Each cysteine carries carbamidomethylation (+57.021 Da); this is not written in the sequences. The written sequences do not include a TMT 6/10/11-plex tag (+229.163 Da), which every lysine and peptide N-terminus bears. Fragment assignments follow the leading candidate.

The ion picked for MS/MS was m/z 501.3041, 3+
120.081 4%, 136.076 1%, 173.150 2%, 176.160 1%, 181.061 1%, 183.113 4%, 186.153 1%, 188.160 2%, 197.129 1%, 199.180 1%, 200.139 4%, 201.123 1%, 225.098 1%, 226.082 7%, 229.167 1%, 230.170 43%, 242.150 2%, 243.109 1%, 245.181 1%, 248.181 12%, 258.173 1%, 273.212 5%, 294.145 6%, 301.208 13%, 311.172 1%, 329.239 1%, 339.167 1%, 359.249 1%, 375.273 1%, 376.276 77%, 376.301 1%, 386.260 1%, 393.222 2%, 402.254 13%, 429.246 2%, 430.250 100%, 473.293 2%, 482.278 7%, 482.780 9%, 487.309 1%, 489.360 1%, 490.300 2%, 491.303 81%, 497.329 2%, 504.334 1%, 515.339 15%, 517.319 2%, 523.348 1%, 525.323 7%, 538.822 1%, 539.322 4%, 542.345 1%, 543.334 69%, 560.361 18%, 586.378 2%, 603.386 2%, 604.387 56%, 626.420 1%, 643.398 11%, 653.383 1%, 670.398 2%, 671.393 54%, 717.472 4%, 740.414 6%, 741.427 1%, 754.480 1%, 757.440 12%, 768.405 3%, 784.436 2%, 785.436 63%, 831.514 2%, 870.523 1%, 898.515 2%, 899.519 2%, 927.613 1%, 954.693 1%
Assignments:
  376.276 y(1)
  491.303 y(2)
  604.387 y(3)
  717.472 y(4)
  831.514 y(5)
  301.208 b(1)
  430.250 b(2)
  543.334 b(3)
  671.393 b(4)
  785.436 b(5)
  898.515 b(6)
  359.249 y(1)-NH3
  473.293 y(2)-H2O
  586.378 y(3)-H2O
  525.323 b(3)-H2O
  653.383 b(4)-H2O
  768.405 b(5)-NH3
  273.212 a(1)
  402.254 a(2)
  515.339 a(3)
  643.398 a(4)
  757.440 a(5)
  870.523 a(6)
  242.150 internal-IQ
  243.109 internal-QN
  230.170 whole tag
First choice: AEIQNLLDK
Assignment confidence: 99%
PTMs: only the fixed ones; Formula: C61[13C]8H118N14[15N]2O20; Error: -0.8 ppm; Bond coverage: 8 of 8; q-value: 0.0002; Source protein: Coiled-coil domain-containing protein 186 (CCDC186, Q7Z3E2); Location: 531-539; Observed mass: 1500.890 Da; Residues whose order the peaks leave open: none

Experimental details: Organism: Homo sapiens. Sample details: material: lung tissue; clinical group: never-smoker lung adenocarcinoma without EGFR or ALK alteration; extract: tryptic peptides, high-pH reversed-phase fraction, global proteome; fraction: 1. Protease used: trypsin. For these measurements the instrument was Q Exactive and fragmentation was done by HCD.